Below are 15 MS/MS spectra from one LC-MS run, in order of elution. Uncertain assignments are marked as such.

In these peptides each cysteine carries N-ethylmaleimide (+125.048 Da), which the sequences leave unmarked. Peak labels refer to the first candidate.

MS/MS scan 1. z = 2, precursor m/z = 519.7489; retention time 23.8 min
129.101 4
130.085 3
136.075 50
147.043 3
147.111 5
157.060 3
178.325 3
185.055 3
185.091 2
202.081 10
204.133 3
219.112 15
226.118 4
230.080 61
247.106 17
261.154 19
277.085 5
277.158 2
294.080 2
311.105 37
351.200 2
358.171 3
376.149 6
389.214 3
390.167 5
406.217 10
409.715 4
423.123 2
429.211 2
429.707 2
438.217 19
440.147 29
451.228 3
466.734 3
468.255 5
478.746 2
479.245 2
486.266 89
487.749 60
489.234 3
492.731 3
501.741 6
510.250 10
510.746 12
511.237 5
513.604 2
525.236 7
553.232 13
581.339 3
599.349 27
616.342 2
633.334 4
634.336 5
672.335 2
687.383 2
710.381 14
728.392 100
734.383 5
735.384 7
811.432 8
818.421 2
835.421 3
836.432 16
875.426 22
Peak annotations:
ion	m/z
y(1)	147.111
y(2)	204.133
y(3)	261.154
y(4)	389.214
y(5)	486.266
y(6)	599.349
y(7)	728.392
y(8)	875.426
y(8)(2+)	438.217
b(2)	311.105
b(3)	440.147
b(4)	553.232
y(1)-H2O	129.101
y(1)-NH3	130.085
y(7)-H2O	710.381
y(8)-CH4SO	811.432
y(8)-CH4SO(2+)	406.217
y(8)-H2O(2+)	429.211
y(8)-NH3(2+)	429.707
b(2)-CH4SO	247.106
b(3)-CH4SO	376.149
b(4)-CH4SO	489.234
a(4)	525.236
prec-CH4SO(2+)	487.749
prec-H2O(2+)	510.746
prec-NH3(2+)	511.237
PQ internal	226.118
M(ox)E internal	277.085
M(ox)EL internal	390.167
imm. Y	136.075
Possible sequences:
- YM(ox)ELPQGGK - 0.99
Modified residues: oxidation on M2 | Precursor mass error: -1.9 ppm

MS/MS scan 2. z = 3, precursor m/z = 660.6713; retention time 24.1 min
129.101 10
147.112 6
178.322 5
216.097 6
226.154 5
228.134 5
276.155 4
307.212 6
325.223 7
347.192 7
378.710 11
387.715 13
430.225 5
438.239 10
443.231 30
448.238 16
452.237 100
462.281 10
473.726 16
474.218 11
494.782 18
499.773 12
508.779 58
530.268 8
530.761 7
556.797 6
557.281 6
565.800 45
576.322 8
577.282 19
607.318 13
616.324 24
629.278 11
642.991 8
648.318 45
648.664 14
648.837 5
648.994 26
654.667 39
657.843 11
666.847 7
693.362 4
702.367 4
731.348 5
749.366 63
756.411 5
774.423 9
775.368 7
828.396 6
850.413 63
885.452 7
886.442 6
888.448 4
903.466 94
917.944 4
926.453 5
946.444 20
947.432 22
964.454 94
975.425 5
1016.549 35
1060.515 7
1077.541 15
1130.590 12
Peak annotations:
ion	m/z
y(1)	147.112
y(2)	276.155
y(3)	347.192
y(4)	448.238
y(5)	577.282
y(6)	648.318
y(7)	749.366
y(8)	850.413
y(9)	964.454
y(10)	1077.541
y(14)(2+)	731.348
y(16)(2+)	828.396
y(18)(2+)	926.453
b(2)	226.154
b(3)	325.223
b(4)	462.281
b(6)	576.322
b(8)	774.423
b(8)(2+)	387.715
b(9)	903.466
b(9)(2+)	452.237
b(10)	1016.549
b(10)(2+)	508.779
b(11)	1130.590
b(11)(2+)	565.800
b(12)(2+)	616.324
b(13)(2+)	666.847
b(14)(2+)	702.367
y(1)-H2O	129.101
y(4)-H2O	430.225
y(9)-H2O	946.444
y(9)-NH3	947.432
y(9)-H2O(2+)	473.726
y(9)-NH3(2+)	474.218
y(10)-NH3	1060.515
y(10)-H2O(2+)	530.268
y(10)-NH3(2+)	530.761
y(18)-NH3(2+)	917.944
b(3)-H2O	307.212
b(8)-H2O	756.411
b(8)-H2O(2+)	378.710
b(9)-H2O	885.452
b(9)-NH3	886.442
b(9)-H2O(2+)	443.231
b(10)-H2O(2+)	499.773
b(11)-H2O(2+)	556.797
b(12)-H2O(2+)	607.318
b(13)-H2O(2+)	657.843
b(14)-H2O(2+)	693.362
prec-H2O(3+)	654.667
NT internal	216.097
IN internal	228.134
Possible sequences:
- KPVHGGPTEINTTAETAEK - 0.99
Modified residues: none | Precursor mass error: -2.0 ppm

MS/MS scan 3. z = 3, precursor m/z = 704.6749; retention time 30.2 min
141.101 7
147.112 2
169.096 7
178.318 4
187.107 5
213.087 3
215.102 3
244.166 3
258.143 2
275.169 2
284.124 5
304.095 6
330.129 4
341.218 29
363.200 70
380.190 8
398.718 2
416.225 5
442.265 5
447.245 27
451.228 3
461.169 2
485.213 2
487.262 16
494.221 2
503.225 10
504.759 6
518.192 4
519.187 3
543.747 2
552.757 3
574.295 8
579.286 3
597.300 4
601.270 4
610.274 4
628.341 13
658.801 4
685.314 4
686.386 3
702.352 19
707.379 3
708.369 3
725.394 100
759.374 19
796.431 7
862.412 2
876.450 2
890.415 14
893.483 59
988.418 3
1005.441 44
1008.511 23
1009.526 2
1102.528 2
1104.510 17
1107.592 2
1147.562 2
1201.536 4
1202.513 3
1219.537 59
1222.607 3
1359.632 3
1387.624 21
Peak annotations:
ion	m/z
y(1)	147.112
y(2)	275.169
y(5)	628.341
y(6)	725.394
y(6)(2+)	363.200
y(7)	796.431
y(7)(2+)	398.718
y(8)	893.483
y(8)(2+)	447.245
y(9)	1008.511
y(9)(2+)	504.759
y(11)	1222.607
b(4)	416.225
b(5)	487.262
b(6)	574.295
b(7)	702.352
b(8)	759.374
b(8)(2+)	380.190
b(9)	890.415
b(10)	1005.441
b(10)(2+)	503.225
b(11)	1104.510
b(11)(2+)	552.757
b(12)	1219.537
b(12)(2+)	610.274
b(13)(2+)	658.801
b(14)	1387.624
y(2)-NH3	258.143
y(6)-NH3	708.369
y(8)-NH3	876.450
b(10)-NH3	988.418
b(10)-H2O(2+)	494.221
b(12)-H2O	1201.536
b(12)-NH3	1202.513
b(12)-H2O(2+)	601.270
a(14)	1359.632
PA-CO internal	141.101
PA internal	169.096
DV-CO internal	187.107
DP internal	213.087
DV internal	215.102
DPA internal	284.124
GMD internal	304.095
DVD internal	330.129
PPQQ internal	451.228
MDVD internal	461.169
PPQQQ internal	579.286
Possible sequences:
- RSTAASQGMDVDPAPPQQQK - 0.99
Modified residues: none | Precursor mass error: -1.7 ppm

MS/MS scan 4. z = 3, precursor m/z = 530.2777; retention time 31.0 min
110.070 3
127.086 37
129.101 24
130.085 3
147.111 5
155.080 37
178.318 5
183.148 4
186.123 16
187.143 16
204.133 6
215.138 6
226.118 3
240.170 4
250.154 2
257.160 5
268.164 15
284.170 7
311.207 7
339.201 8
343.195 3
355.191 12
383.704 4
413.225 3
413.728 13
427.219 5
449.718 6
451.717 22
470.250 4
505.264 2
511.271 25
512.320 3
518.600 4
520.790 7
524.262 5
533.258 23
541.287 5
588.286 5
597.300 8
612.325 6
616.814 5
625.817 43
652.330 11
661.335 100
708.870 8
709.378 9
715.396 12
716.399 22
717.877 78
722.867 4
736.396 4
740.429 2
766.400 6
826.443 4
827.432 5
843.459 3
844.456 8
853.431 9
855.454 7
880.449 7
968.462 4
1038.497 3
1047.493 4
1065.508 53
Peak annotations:
ion	m/z
y(1)	147.111
y(2)	284.170
y(3)	470.250
y(4)	541.287
y(5)	612.325
y(6)	709.378
y(6)(2+)	355.191
y(7)	766.400
y(7)(2+)	383.704
y(8)	853.431
y(8)(2+)	427.219
y(9)	968.462
y(10)	1065.508
y(10)(2+)	533.258
y(11)(2+)	597.300
y(12)(2+)	625.817
y(13)(2+)	661.335
y(14)(2+)	717.877
y(15)(3+)	511.271
b(2)	155.080
b(3)	268.164
b(4)	339.201
b(8)	736.396
b(10)	880.449
y(1)-H2O	129.101
y(1)-NH3	130.085
y(4)-NH3	524.262
y(10)-H2O	1047.493
y(12)-H2O(2+)	616.814
y(13)-H2O(2+)	652.330
y(14)-H2O(2+)	708.870
b(3)-H2O	250.154
a(2)	127.086
a(3)	240.170
a(4)	311.207
GK internal	186.123
GPA internal	226.118
AGK internal	257.160
imm. H	110.070
Possible sequences:
- GPLAGKPDSGPAAWHK - 0.99
Modified residues: none | Precursor mass error: -2.8 ppm

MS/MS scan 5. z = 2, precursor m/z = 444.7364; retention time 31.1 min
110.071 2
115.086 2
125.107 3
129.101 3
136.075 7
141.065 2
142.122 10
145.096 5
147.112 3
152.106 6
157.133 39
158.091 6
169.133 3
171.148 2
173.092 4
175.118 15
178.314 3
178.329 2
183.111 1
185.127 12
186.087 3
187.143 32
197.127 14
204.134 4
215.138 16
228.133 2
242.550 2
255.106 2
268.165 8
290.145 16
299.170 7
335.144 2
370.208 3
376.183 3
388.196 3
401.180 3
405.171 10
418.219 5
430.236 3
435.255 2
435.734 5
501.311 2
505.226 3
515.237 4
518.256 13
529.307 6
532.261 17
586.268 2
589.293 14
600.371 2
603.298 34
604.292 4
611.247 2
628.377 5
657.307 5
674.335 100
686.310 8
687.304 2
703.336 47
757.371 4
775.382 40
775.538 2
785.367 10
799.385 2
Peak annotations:
ion	m/z
y(1)	175.118
y(3)	418.219
y(4)	532.261
y(5)	603.298
y(6)	674.335
y(7)	775.382
y(7)(2+)	388.196
b(2)	215.138
y(1)-NH3	158.091
y(4)-NH3	515.237
y(5)-NH3	586.268
y(6)-NH3	657.307
y(7)-H2O	757.371
b(2)-H2O	197.127
b(3)-H2O	268.165
a(2)	187.143
prec-H2O(2+)	435.734
TA-CO internal	145.096
TA internal	173.092
AN internal	186.087
Possible sequences:
- LTAANGWR - 0.99
Modified residues: none | Precursor mass error: -3.5 ppm

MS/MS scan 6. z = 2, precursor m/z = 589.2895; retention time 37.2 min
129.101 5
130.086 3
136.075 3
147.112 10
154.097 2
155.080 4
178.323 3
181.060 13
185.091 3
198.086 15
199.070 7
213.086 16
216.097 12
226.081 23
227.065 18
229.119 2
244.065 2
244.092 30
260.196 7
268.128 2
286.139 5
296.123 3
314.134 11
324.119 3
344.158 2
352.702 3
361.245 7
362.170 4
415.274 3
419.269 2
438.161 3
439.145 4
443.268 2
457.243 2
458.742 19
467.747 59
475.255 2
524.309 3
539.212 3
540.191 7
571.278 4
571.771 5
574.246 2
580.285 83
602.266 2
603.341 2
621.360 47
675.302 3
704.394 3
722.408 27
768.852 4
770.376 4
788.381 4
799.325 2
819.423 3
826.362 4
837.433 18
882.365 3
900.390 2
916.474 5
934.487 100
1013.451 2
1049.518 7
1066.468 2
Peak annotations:
ion	m/z
y(1)	147.112
y(2)	260.196
y(3)	361.245
y(4)	524.309
y(5)	621.360
y(6)	722.408
y(7)	837.433
y(8)	934.487
y(8)(2+)	467.747
y(9)	1049.518
b(2)	244.092
y(1)-H2O	129.101
y(1)-NH3	130.086
y(6)-H2O	704.394
y(6)-H2O(2+)	352.702
y(7)-H2O	819.423
y(8)-H2O	916.474
y(8)-H2O(2+)	458.742
b(2)-H2O	226.081
b(2)-NH3	227.065
b(3)-NH3	324.119
b(4)-H2O	438.161
b(4)-NH3	439.145
b(5)-H2O	539.212
b(5)-NH3	540.191
b(7)-H2O	799.325
b(9)-H2O	1013.451
a(2)	216.097
prec-H2O(2+)	580.285
DP-CO internal	185.091
DP internal	213.086
PDT-H2O internal	296.123
PDT internal	314.134
TPY-H2O internal	344.158
TPY internal	362.170
PYTL internal	475.255
PDTPY internal	574.246
PDTPYT internal	675.302
imm. Y	136.075
Possible sequences:
- QDPDTPYTLK - 0.99
Modified residues: none | Precursor mass error: -1.5 ppm

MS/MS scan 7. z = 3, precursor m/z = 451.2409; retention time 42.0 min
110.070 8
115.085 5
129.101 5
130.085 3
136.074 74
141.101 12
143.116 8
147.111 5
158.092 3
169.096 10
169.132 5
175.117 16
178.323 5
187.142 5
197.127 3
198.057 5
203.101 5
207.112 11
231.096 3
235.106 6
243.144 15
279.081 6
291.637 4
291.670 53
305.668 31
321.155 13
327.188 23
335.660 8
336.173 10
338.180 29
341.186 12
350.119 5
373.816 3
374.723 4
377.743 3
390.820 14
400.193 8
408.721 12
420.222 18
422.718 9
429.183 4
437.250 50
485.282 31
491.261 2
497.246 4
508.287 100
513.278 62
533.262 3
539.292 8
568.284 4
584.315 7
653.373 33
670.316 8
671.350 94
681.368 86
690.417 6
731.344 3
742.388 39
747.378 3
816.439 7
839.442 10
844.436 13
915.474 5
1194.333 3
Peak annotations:
ion	m/z
y(1)	175.117
y(2)	338.180
y(3)	437.250
y(4)	508.287
y(5)	671.350
y(5)(2+)	336.173
y(6)	742.388
y(7)	839.442
y(7)(2+)	420.222
b(4)	400.193
b(5)	513.278
b(6)(2+)	305.668
b(7)	681.368
b(7)(2+)	341.186
b(8)	844.436
b(8)(2+)	422.718
b(9)	915.474
y(1)-NH3	158.092
y(2)-NH3	321.155
y(4)-NH3	491.261
a(5)	485.282
a(7)	653.373
a(8)	816.439
PA-CO internal	141.101
PA internal	169.096
AY-CO internal	207.112
AY internal	235.106
imm. Y	136.074
Possible sequences:
- GREGLPAYAVYR - 0.99
Modified residues: none | Precursor mass error: -2.6 ppm

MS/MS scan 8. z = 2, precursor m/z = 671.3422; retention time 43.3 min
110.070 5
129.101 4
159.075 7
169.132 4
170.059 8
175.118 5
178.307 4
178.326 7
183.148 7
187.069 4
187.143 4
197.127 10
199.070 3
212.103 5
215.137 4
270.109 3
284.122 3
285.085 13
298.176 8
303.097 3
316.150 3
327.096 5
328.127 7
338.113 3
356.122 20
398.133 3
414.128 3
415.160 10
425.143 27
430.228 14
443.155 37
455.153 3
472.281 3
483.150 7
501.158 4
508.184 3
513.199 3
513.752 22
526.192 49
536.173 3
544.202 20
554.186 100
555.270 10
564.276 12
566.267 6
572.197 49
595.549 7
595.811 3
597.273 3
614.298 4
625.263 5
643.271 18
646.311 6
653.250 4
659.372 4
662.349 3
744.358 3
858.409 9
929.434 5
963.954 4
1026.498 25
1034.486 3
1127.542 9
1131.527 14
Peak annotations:
ion	m/z
y(4)	430.228
y(6)	744.358
y(7)	858.409
y(8)	929.434
y(9)	1026.498
y(9)(2+)	513.752
y(10)	1127.542
y(10)(2+)	564.276
b(2)	215.137
y(1)-H2O	129.101
y(3)-NH3	316.150
y(10)-H2O(2+)	555.270
b(2)-H2O	197.127
b(3)-H2O	298.176
a(2)	187.143
PGE internal	284.122
PANWQ internal	597.273
Possible sequences:
- ITTPANWQPGEK - 0.99
Modified residues: none | Precursor mass error: -1.9 ppm

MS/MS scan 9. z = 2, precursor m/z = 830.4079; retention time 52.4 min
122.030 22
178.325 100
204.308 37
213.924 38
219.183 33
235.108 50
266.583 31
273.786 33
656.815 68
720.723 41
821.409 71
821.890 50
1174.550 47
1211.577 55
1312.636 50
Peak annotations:
ion	m/z
y(10)	1211.577
y(11)	1312.636
y(11)(2+)	656.815
b(2)	235.108
prec-H2O(2+)	821.409
prec-NH3(2+)	821.890
Possible sequences:
- SFLTSNHTYSYLAR - 0.60

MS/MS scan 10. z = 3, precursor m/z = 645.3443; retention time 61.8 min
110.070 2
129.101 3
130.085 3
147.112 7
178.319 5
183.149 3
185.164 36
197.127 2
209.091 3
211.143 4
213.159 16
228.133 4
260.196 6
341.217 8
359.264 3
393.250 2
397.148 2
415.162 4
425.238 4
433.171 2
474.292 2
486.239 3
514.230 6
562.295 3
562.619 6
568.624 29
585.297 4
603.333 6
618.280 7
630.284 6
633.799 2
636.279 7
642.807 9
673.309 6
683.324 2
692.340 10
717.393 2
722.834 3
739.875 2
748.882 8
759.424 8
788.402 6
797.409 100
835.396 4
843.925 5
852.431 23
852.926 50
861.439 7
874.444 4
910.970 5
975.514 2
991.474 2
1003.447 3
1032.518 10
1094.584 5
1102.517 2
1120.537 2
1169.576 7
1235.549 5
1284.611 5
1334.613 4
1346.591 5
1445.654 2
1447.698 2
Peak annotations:
ion	m/z
y(1)	147.112
y(2)	260.196
y(3)	359.264
y(4)	474.292
y(5)	603.333
y(7)	759.424
y(8)	874.444
y(10)	1032.518
y(11)	1169.576
y(11)(2+)	585.297
y(12)	1284.611
y(12)(2+)	642.807
y(13)(2+)	692.340
y(14)(2+)	748.882
y(15)(2+)	797.409
y(16)(2+)	861.439
y(17)(2+)	910.970
b(2)	213.159
b(3)	341.217
y(1)-H2O	129.101
y(1)-NH3	130.085
y(12)-H2O(2+)	633.799
y(14)-H2O(2+)	739.875
y(15)-H2O(2+)	788.402
y(16)-H2O(2+)	852.431
y(16)-NH3(2+)	852.926
a(2)	185.164
PL-CO internal	183.149
PL internal	211.143
VQ internal	228.133
PLVD internal	425.238
PLVDH internal	562.295
imm. H	110.070
Possible sequences:
- LVQPLVDHGTDGVEDVIK - 0.99
Modified residues: none | Precursor mass error: -2.4 ppm

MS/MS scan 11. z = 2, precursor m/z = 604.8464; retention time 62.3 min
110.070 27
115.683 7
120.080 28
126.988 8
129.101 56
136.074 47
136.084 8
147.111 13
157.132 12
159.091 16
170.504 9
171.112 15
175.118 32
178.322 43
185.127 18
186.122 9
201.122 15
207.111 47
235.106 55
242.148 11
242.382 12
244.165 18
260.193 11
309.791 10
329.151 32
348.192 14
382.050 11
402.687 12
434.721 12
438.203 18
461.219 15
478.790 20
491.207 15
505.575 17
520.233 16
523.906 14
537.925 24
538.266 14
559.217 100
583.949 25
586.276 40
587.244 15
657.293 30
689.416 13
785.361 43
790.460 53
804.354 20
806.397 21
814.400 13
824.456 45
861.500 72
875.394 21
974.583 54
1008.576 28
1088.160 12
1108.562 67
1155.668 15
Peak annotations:
ion	m/z
y(1)	147.111
y(7)	689.416
y(8)	790.460
y(9)	861.500
y(10)	974.583
b(2)	235.106
b(3)	348.192
y(1)-H2O	129.101
y(2)-NH3	201.122
y(10)-H2O(2+)	478.790
a(2)	207.111
imm. Y	136.074
Possible sequences:
- YALATSALLSAK - 0.90
Modified residues: none | Precursor mass error: -2.5 ppm

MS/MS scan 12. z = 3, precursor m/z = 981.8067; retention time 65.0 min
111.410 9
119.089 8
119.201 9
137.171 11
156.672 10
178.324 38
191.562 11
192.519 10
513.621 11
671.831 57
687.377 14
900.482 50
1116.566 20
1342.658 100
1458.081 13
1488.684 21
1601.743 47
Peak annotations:
ion	m/z
y(6)	687.377
y(9)	900.482
y(11)	1116.566
y(13)	1342.658
y(13)(2+)	671.831
b(15)	1488.684
b(16)	1601.743
Possible sequences:
- GVVSTEYHPAGTASMLPESEGGVVDNALR - 0.60

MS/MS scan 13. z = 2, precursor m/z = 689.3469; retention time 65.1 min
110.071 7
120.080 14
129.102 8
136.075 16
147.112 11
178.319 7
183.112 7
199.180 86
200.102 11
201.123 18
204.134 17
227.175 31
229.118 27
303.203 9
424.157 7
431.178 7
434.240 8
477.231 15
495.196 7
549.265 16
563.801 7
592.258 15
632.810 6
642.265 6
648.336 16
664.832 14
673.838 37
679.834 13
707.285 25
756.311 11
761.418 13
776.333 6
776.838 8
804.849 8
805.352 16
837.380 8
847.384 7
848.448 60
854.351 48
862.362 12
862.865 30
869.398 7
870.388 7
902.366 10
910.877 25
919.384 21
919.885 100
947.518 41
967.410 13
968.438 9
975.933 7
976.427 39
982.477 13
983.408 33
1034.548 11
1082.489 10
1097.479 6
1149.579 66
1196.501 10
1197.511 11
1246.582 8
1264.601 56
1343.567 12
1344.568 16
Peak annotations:
ion	m/z
y(1)	147.112
y(3)	434.240
y(4)	549.265
y(5)	648.336
y(6)	761.418
y(7)	848.448
y(8)	947.518
y(9)	1034.548
y(10)	1149.579
y(11)	1264.601
y(11)(2+)	632.810
b(2)	229.118
b(4)	431.178
y(1)-H2O	129.102
y(11)-H2O	1246.582
a(2)	201.123
Possible sequences:
- IDDSVSLVDTWK - 0.99
Modified residues: none | Precursor mass error: -2.3 ppm

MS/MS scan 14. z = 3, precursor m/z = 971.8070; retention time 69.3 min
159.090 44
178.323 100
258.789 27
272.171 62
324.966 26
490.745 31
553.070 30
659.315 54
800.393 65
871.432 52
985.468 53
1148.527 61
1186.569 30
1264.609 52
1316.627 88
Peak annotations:
ion	m/z
y(2)	272.171
y(7)	800.393
y(8)	871.432
y(9)	985.468
y(10)	1148.527
y(12)	1316.627
imm. W	159.090
Possible sequences:
- WSITDLTVHTPSTASPAYNAQQGSQPR - 0.60

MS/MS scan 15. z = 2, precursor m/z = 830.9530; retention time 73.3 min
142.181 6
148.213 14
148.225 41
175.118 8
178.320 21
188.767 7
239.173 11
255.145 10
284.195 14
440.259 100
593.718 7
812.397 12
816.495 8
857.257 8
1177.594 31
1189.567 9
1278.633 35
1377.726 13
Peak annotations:
ion	m/z
y(1)	175.118
y(12)	1177.594
y(13)	1278.633
b(3)	284.195
Possible sequences:
- VAIVTGGNDGIGFITAR - 0.90
Modified residues: none | Precursor mass error: -1.8 ppm

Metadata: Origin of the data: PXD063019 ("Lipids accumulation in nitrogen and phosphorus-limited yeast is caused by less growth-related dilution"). The study covers Yarrowia lipolytica and Rhodotorula toruloides. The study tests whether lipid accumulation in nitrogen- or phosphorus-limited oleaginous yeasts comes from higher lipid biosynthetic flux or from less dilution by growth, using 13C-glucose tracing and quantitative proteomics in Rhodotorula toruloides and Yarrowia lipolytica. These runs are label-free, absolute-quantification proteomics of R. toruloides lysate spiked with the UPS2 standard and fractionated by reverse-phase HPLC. Sample conditions: strain: IFO0880; material: cells; method: label-free data-dependent acquisition, Orbitrap Fusion Lumos. Protease: trypsin. Fragmentation type: HCD.